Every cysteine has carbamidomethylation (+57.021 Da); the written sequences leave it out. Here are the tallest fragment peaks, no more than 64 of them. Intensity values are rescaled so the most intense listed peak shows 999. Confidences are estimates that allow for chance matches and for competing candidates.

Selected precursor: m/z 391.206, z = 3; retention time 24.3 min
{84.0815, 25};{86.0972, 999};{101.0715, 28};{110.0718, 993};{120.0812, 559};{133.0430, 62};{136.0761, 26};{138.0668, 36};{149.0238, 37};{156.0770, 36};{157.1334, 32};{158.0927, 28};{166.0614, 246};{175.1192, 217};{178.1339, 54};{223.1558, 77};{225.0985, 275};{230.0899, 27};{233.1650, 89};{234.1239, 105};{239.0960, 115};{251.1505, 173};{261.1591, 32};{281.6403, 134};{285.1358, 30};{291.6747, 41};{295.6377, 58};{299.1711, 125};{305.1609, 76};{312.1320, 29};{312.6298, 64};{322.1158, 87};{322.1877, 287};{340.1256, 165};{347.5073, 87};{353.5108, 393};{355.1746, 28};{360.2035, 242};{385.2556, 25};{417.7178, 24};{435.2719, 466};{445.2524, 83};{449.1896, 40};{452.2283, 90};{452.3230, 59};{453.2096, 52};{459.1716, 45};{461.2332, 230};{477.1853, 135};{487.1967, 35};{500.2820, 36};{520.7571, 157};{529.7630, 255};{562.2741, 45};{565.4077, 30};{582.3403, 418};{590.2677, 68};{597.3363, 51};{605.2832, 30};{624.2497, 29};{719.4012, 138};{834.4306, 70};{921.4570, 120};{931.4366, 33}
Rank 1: IHSDHFIFR
Conf.: 99%
Also possible: n/a
PTMs: none
Calculated mass: 1170.5934 Da
Bond coverage: 8 of 8
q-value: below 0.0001
Source protein: YgiW/YdeI family stress tolerance OB fold protein (GPY51_03035, A0A6L9JID1)
Species: Photorhabdus laumondii
Observed mass: 1170.596 Da
Stretches of unproven order: none
Identified fragments:
86.0972,immonium L/I
110.0718,immonium H
120.0812,immonium F
158.0927,y1-17
175.1192,y1
223.1558,a2
225.0985,internal-HS
233.1650,internal-FI-28
251.1505,b2
261.1591,internal-FI
285.1358,internal-HF
291.6747,y4^2
295.6377,b5^2
305.1609,y2-17
322.1158,internal-HSD-18
322.1877,y2
340.1256,internal-HSD
353.5108,y8^3
360.2035,y5^2
417.7178,y6^2
435.2719,y3
452.2283,y7-18^2
453.2096,b4
461.2332,y7^2
477.1853,internal-HSDH
487.1967,internal-SDHF
520.7571,y8-18^2
529.7630,y8^2
562.2741,a5
582.3403,y4
590.2677,b5
719.4012,y5
834.4306,y6
921.4570,y7

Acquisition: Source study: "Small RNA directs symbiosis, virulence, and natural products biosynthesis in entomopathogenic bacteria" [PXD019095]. Species: Photorhabdus laumondii. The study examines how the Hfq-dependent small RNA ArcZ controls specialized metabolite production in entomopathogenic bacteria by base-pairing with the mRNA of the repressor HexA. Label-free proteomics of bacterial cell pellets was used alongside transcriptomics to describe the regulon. The proteins underwent trypsin digestion. Data were collected on Q Exactive.